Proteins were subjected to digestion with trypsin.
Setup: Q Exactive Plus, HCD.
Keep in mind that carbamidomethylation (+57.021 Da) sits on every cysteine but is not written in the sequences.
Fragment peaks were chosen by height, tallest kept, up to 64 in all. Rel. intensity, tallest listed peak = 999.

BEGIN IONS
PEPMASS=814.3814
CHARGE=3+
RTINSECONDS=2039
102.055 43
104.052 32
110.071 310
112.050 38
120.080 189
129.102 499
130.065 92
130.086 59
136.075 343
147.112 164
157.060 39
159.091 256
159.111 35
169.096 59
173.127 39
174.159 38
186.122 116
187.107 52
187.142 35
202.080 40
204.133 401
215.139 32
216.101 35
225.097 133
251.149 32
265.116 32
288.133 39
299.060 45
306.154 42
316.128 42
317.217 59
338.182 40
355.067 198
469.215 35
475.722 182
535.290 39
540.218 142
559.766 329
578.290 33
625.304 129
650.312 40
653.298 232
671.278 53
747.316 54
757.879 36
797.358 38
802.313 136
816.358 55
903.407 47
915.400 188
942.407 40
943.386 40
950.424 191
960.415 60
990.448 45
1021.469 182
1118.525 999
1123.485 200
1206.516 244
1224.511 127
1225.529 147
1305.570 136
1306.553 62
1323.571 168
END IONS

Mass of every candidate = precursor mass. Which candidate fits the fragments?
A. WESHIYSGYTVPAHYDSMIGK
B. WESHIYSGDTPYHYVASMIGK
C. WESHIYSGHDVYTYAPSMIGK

Final answer: A, WESHIYSGYTVPAHYDSMIGK. Count the b and y ions that match: 19 for A, 11 for B and 11 for C.

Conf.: confident, 99%
Assigned peaks: y1+ +K = 147.112, y2+ +G = 204.133, y3+ +I = 317.217, y3++ = 159.111, y5+ +SM = 535.290, y6+ +D = 650.312, y8+ +HY = 950.424, y8++ = 475.722, y9+ +A = 1021.469, y10+ +P = 1118.525, y10++ = 559.766, b2+ +WE = 316.128, b4+ +SH = 540.218, b5+ +I = 653.298, b6+ +Y = 816.358, b7+ +S = 903.407, b8+ +G = 960.415, b9+ +Y = 1123.485, b10+ +T = 1224.511, y1-H2O+ = 129.102, y1-NH3+ = 130.086, y2-H2O+ = 186.122, y2-NH3+ = 187.107, b8-H2O+ = 942.407, b10-H2O+ = 1206.516, b11-H2O+ = 1305.570, a2+ = 288.133, a5+ = 625.304, int. PA = 169.096, int. SH = 225.097, int. HI = 251.149, int. YT = 265.116, int. PAH = 306.154, int. SHI = 338.182, int. PAHY = 469.215, int. PAHYDS = 671.278, Imm-E = 102.055, Imm-M = 104.052, Imm-H = 110.071, Imm-Y = 136.075, Imm-W = 159.091